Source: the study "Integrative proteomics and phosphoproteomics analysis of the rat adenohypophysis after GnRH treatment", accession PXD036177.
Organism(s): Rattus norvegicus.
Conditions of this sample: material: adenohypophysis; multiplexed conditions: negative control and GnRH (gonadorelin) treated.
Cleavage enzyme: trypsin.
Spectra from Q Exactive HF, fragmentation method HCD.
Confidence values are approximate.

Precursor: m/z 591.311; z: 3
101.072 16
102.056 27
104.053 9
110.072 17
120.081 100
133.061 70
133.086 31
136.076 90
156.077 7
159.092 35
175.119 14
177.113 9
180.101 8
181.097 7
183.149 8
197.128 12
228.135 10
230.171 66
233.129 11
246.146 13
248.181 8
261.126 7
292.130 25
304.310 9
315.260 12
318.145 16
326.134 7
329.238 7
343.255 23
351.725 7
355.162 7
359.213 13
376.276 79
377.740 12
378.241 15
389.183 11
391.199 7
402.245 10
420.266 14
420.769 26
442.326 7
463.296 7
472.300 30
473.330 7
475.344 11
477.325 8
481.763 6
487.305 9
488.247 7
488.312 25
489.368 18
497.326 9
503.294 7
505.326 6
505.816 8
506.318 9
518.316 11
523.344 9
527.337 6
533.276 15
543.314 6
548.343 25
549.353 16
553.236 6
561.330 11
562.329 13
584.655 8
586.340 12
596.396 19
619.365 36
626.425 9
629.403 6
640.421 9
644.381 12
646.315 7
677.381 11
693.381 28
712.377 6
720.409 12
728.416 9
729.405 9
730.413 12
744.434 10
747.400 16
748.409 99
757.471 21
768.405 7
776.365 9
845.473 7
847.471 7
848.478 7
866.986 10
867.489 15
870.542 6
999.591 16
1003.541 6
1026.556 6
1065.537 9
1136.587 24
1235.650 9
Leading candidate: (+229.16)-ELFEPYGAVYQIN
Confidence: 99%
Close rivals: -
Mods: a TMT 6/10/11-plex tag on the N-terminus
Calculated mass: 1770.9031 Da
From protein: CUGBP Elav-like family member 2 (Celf2, Q792H5)
Protein positions: 58-70
Taxon: Rattus norvegicus
Peptide ends: one end was not made by the enzyme
Order not shown by the fragments: Y6-G7, Y10-Q11
Assignments:
immonium Q 101.072
immonium E 102.056
immonium F 120.081
y1 133.061
immonium Y 136.076
y2-H2O 228.135
intact tag 230.171
y2 246.146
int YGA 292.130
int PYG 318.145
b1 359.213
int PYGA 389.183
int VYQ 391.199
b2 472.300
b3 619.365
a4 720.409
b4 748.409
b5 845.473
b7 1065.537
b8 1136.587
b9 1235.650